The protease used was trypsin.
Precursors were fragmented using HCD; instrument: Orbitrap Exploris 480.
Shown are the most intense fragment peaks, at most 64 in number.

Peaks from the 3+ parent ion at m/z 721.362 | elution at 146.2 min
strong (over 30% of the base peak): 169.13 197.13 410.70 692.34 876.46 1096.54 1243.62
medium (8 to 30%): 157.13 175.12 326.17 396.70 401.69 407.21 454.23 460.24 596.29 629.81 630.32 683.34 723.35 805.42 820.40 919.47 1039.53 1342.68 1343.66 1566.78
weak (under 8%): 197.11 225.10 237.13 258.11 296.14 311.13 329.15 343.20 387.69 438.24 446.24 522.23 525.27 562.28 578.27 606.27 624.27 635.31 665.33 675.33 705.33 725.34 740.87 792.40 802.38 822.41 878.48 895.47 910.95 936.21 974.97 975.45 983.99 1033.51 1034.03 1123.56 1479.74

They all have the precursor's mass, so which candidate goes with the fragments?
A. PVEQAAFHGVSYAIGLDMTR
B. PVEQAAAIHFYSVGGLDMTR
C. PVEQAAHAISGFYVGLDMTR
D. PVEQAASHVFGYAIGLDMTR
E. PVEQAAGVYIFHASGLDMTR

D, which is PVEQAASHVFGYAIGLDMTR.

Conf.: secure
Annotated peaks: 169.13 is a2, 175.12 is y1, 197.11 is internal SH-CO, 197.13 is b2, 225.10 is internal SH, 237.13 is internal HV, 258.11 is internal EQ, 296.14 is internal ASH, 311.13 is internal EQA-H2O, 326.17 is b3, 329.15 is internal EQA, 401.69 is b8-H2O²⁺, 407.21 is y3, 410.70 is b8²⁺, 454.23 is b4, 460.24 is b9²⁺, 522.23 is y4, 525.27 is b5, 562.28 is b11²⁺, 635.31 is y5, 665.33 is b7-H2O, 675.33 is y6-NH3, 683.34 is b7, 692.34 is y6, 792.40 is a8, 802.38 is b8-H2O, 805.42 is y7, 820.40 is b8, 876.46 is y8, 919.47 is b9, 974.97 is y18-NH3²⁺, 1039.53 is y9, 1096.54 is y10, 1123.56 is b11, 1243.62 is y11, 1342.68 is y12, 1479.74 is y13, 1566.78 is y14